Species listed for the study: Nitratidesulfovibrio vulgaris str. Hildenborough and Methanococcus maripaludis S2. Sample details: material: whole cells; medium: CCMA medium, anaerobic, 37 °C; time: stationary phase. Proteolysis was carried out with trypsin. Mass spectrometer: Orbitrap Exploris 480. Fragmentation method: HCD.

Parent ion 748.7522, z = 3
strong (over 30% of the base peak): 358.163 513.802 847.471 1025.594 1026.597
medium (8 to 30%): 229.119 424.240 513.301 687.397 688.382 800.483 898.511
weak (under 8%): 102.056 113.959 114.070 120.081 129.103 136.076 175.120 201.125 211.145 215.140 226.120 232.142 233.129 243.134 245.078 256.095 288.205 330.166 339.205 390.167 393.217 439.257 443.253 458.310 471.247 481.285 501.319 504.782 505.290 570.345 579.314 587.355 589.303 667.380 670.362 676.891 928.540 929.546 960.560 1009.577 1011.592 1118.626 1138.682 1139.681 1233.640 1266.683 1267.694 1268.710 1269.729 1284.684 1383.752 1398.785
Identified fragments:
immonium E 102.056
immonium Y 136.076
y1 175.120
y2 232.142
int(PYE) 390.167
b7 2+ 393.217
y7 2+ 424.240
int(IEVP) 439.257
y4 458.310
y5 587.355
b5 589.303
b6-H2O 670.362
y7 847.471
b8 898.511
y8 960.560
b9 1011.592
y10 1118.626
b12-H2O 1266.683
b12-H2O isotope 1267.694
b12 1284.684
Assignment: KSMIEVPLIDGTLPYEILGR
How sure: high, 99%
Mods: none | Molecular formula: C102H170N24O30S | Calculated mass: 2243.2235 Da | Error: +5.0 ppm | Matched intensity: 22% | Cleavages seen: 11 of 19 | From protein: Small ribosomal subunit protein uS5 (rpsE, Q72CG3) | Protein positions: 66-85 | Order taken from the database: K1-E5, V6-P7, G11-T12, P14-Y15
Probable co-eluting peptide: IDELPQLWNVLR [z=2] - b2 229.119, y2 288.205, b3 358.163, b4 471.247, y4 501.319, y5 687.397, y6 800.483, y7 928.540, y8 1025.594, y9 1138.682